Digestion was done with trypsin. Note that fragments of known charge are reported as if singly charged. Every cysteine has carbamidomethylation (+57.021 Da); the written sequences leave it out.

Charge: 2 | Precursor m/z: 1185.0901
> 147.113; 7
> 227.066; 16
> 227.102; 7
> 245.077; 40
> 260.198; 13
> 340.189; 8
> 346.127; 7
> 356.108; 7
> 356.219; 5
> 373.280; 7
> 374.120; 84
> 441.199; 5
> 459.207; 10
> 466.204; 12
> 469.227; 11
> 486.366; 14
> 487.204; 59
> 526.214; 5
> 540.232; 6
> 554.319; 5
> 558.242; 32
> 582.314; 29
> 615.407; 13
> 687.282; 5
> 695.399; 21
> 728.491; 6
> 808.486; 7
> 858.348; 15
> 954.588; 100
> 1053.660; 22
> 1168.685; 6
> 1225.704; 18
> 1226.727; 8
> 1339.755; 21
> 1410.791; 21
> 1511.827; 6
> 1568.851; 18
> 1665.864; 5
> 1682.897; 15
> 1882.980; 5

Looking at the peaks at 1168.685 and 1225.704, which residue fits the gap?
Here the gap is 57.019, a match for glycine (G) with its residue mass of 57.021.

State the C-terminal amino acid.
Lysine, K.

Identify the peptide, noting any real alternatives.
(ac)-SDEIAENGTANGDVPEIELIIK
Reliability: high
Lower-ranked matches: none close

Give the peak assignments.
147.113 y1
260.198 y2
373.280 y3
486.366 y4
615.407 y5
728.491 y6
954.588 y8
1053.660 y9
1168.685 y10
1225.704 y11
1339.755 y12
1410.791 y13
1511.827 y14
1568.851 y15
1682.897 y16
1882.980 y18
245.077 b2
374.120 b3
487.204 b4
558.242 b5
687.282 b6
858.348 b8
1665.864 y16-NH3
227.066 b2-H2O
356.108 b3-H2O
540.232 b5-H2O
346.127 a3
459.207 a4
227.102 internal PE
340.189 internal PEI
356.219 internal IEL
441.199 internal DVPE
469.227 internal PEIE
582.314 internal PEIEL
695.399 internal PEIELI

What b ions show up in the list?
b2, b3, b4, b5, b6 and b8.

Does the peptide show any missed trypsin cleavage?
Zero.